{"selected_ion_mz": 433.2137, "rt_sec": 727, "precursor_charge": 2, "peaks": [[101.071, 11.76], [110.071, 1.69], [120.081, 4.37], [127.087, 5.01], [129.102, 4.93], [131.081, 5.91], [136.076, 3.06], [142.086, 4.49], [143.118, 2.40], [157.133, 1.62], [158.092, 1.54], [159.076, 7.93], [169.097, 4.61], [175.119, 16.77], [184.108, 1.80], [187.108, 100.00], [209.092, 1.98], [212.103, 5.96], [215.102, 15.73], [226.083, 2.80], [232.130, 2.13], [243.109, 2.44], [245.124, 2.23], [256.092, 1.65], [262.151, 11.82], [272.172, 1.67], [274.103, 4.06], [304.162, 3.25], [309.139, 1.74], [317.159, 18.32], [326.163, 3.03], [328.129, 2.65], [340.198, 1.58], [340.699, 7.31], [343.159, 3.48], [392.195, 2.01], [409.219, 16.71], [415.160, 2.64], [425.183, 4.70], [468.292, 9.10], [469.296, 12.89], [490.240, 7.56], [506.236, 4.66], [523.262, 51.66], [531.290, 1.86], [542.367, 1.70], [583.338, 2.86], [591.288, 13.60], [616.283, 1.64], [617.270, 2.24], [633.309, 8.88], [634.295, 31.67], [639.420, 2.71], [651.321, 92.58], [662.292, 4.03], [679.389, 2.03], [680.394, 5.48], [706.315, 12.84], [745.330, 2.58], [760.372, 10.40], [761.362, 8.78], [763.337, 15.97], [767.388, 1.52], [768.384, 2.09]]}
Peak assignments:
y1+: 175.12
y2+: 262.15
y3+: 409.22
y4+: 523.26
y5+: 651.32
y5++: 326.16
b2+: 215.10
b3+: 343.16
y1-NH3+: 158.09
y2-NH3+: 245.12
y3-NH3+: 392.20
y4-NH3+: 506.24
y5-H2O+: 633.31
y5-NH3+: 634.30
y5-H2O++: 317.16
a2+: 187.11
int. QN: 243.11
immonium Q: 101.07
immonium F: 120.08
Proposed sequence: DVQNFSR [very high, 99%]
Modified residues: none
Chemical formula: C36H56N12O13
Precursor mass error: +4.5 ppm
Explained intensity: 66%
Protein: O-acetylhomoserine/O-acetylserine sulfhydrylase (Amuc_2013, B2UP52)
Position in protein: 137-143
Species: Akkermansia muciniphila
Observed mass: 864.413 Da
Order not fixed by the main ion series: D1-V2
Likely also present: TGDTWER (2+), giving b2+ 159.08, b3+ 274.10, y2+ 304.16, y3+ 490.24, y4+ 591.29, y5+ 706.32, y6+ 763.34

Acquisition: Sample species: Akkermansia muciniphila ATCC BAA-835. Sample details: strain: MucT (ATCC BAA-835); material: cells; medium: basal medium; treatment: vehicle control; time: 12 h. The protease used was trypsin. Run on Orbitrap Exploris 480, fragmented with HCD.